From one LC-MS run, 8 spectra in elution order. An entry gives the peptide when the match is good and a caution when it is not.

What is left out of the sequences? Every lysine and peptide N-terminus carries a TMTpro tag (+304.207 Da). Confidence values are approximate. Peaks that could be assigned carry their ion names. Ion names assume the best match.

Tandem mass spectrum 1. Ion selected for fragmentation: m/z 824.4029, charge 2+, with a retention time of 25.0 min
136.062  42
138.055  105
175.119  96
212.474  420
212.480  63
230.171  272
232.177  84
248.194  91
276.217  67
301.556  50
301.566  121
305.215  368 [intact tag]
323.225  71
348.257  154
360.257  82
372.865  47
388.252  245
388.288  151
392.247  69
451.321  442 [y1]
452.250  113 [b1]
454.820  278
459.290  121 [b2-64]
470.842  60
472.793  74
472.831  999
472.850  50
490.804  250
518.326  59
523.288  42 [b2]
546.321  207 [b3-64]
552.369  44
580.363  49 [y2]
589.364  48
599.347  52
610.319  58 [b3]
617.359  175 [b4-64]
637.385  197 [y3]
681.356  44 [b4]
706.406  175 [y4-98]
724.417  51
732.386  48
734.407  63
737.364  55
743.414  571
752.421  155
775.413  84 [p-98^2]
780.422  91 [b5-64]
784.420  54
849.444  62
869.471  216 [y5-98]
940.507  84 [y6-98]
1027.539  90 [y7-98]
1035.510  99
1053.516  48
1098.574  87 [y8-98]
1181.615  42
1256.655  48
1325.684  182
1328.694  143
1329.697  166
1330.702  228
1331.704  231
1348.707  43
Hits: {"M[+15.9949]ASAYS[+79.9663]GEK": "confident, 99%"}
Bonds covered: 7 of 8 | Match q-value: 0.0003 | Observed mass: 1646.791 Da

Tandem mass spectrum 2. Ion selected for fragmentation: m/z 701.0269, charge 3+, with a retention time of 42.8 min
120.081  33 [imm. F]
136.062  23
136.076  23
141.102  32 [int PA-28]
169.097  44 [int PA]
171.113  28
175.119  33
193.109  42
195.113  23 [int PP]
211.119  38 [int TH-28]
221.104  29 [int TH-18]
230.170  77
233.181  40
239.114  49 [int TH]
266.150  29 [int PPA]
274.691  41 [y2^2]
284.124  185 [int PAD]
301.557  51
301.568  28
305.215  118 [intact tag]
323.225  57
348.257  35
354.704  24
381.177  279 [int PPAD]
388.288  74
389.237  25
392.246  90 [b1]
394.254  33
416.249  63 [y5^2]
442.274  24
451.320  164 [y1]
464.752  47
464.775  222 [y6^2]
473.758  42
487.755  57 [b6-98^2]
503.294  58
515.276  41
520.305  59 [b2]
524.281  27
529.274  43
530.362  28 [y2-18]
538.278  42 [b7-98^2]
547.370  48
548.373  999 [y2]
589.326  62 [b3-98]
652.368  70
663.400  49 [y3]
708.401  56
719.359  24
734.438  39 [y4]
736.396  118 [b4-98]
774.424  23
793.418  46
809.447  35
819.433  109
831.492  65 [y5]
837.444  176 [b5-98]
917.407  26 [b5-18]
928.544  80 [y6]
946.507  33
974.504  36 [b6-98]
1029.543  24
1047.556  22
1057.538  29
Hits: {"SQS[+79.9663]FTHTPPADPK": "fairly confident, 95%"}
Bonds covered: 8 of 12 | Observed mass: 2100.059 Da

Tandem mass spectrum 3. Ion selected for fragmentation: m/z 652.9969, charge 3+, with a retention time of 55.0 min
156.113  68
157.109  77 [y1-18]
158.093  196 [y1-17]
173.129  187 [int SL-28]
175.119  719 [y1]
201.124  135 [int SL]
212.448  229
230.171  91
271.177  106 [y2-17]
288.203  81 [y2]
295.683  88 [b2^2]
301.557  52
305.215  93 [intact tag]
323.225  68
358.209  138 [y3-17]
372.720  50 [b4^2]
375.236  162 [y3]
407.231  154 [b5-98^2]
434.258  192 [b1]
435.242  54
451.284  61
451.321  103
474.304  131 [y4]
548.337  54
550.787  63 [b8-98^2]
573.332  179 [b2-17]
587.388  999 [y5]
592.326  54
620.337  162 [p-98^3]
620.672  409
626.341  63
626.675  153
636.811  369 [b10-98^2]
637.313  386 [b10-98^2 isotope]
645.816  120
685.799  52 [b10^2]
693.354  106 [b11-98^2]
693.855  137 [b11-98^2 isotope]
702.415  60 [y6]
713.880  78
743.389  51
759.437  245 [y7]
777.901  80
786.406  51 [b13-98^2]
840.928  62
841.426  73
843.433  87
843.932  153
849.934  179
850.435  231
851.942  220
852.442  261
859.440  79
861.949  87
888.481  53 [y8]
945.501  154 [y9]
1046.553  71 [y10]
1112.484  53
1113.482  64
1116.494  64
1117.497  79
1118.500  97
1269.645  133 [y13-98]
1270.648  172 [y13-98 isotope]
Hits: {"ERPGS[+79.9663]TGEGDLVSLR": "confident, 99%"}
Bonds covered: 13 of 14 | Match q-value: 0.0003 | Observed mass: 1955.969 Da

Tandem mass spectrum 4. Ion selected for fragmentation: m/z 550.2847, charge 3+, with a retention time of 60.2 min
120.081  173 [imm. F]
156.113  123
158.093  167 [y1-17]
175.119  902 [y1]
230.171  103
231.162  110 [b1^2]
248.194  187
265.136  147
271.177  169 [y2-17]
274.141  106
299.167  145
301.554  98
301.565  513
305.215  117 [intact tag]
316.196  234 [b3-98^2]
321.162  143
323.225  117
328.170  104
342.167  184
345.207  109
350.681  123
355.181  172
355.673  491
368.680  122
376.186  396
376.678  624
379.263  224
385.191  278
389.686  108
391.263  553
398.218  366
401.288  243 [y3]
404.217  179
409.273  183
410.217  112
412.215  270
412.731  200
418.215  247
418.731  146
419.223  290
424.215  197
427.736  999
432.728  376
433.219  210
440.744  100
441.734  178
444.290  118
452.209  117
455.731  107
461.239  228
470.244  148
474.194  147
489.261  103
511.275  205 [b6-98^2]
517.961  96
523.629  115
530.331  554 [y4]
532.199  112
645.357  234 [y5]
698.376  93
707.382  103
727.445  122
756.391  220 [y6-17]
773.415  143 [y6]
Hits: {"RTS[+79.9663]FQDELIR": "leaning, 65%", "RT[+79.9663]SFQDELIR": "doubtful, 30%"}
Observed mass: 1647.832 Da

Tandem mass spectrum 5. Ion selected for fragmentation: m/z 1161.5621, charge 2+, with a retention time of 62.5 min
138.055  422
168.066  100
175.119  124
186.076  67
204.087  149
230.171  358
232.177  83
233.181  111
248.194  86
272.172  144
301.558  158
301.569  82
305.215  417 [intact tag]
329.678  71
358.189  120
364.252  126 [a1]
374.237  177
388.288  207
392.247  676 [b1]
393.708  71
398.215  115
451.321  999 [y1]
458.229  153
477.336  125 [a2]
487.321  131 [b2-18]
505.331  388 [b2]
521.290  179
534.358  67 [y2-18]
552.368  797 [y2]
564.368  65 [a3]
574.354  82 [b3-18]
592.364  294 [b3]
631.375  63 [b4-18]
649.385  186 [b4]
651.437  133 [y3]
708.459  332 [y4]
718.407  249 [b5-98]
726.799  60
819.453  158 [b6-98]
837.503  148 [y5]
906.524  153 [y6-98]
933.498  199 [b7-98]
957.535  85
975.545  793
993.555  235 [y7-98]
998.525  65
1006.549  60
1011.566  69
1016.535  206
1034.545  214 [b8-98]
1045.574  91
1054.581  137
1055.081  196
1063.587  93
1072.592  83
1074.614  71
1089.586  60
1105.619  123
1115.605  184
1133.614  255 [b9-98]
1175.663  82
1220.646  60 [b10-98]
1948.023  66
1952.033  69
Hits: {"SLSGS[+79.9663]TNTVSS[+79.9663]EGVTK": "tentative, 50%", "SLSGSTNT[+79.9663]VSS[+79.9663]EGVTK": "doubtful, 25%", "SLSGST[+79.9663]NTVSS[+79.9663]EGVTK": "doubtful, 20%"}
Observed mass: 2321.110 Da

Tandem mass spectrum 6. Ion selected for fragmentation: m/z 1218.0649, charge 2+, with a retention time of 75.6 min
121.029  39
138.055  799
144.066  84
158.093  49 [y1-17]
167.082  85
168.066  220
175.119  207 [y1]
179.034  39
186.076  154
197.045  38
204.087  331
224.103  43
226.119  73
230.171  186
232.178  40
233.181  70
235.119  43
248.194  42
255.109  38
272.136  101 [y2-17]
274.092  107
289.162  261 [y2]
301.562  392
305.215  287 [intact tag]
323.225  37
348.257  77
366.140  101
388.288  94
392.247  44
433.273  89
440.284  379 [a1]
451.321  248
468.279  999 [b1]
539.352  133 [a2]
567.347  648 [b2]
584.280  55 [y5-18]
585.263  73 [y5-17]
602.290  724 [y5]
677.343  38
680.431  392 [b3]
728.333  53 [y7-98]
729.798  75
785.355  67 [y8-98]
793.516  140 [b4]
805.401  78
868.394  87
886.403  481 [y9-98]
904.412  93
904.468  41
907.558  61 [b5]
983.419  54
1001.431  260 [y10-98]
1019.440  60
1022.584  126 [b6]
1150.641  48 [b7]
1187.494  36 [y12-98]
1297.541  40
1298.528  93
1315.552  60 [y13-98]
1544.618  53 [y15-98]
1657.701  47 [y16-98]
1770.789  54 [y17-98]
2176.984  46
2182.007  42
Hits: {"YVLLNDQADDTGGS[+79.9663]PSENR": "fairly confident, 90%"}
Bonds covered: 10 of 18 | Observed mass: 2434.115 Da

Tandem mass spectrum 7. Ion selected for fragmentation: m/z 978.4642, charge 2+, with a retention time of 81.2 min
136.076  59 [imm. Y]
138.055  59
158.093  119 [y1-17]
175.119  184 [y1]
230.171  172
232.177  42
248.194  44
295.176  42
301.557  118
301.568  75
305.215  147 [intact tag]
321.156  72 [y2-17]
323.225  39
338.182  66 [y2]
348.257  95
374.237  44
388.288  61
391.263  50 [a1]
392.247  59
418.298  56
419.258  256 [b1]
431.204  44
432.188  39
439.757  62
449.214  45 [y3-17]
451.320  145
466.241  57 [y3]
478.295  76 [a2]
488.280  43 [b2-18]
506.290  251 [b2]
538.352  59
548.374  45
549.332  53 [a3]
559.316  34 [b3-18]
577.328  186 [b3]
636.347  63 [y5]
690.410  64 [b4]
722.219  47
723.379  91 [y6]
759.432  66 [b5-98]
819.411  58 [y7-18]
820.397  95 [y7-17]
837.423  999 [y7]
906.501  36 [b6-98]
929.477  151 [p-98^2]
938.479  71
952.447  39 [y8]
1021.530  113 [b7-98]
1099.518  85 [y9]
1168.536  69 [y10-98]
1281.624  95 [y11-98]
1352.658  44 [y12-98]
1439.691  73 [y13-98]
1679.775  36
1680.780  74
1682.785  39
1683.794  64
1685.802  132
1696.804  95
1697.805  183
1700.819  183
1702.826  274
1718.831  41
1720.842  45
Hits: {"NSAIS[+79.9663]FDNSGIQYR": "confident, 99%"}
Bonds covered: 12 of 13 | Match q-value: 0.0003 | Observed mass: 1954.914 Da

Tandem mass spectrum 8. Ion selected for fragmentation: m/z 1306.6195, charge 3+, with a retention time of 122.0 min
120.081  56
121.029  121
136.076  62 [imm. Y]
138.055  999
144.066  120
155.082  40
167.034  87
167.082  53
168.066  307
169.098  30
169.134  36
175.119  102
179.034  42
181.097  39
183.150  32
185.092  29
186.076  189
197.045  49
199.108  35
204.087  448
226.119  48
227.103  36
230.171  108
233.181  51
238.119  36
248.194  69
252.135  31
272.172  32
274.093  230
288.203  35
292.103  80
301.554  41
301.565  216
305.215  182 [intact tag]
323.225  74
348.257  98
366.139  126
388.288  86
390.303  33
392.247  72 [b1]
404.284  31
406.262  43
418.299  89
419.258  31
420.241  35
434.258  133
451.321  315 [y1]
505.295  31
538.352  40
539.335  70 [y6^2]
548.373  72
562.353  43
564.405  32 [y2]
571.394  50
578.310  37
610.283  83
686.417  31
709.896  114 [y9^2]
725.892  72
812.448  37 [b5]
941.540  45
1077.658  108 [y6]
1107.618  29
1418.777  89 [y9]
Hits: {"SGSYLNS[+79.9663]SINS[+79.9663]AWSEHSLDPEDIRDELK": "doubtful, 10%", "SGSYLNS[+79.9663]SINSAWS[+79.9663]EHSLDPEDIRDELK": "doubtful, 10%", "SGSYLNS[+79.9663]SINSAWSEHS[+79.9663]LDPEDIRDELK": "doubtful, 10%", "SGSYLNS[+79.9663]S[+79.9663]INSAWSEHSLDPEDIRDELK": "doubtful, 5%"}
Observed mass: 3916.837 Da

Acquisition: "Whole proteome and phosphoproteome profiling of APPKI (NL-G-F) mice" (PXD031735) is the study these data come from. The sample was obtained from Mus musculus. Experimental condition: material: brain. enzyme=trypsin. Note that the data were acquired on Q Exactive HF with HCD fragmentation.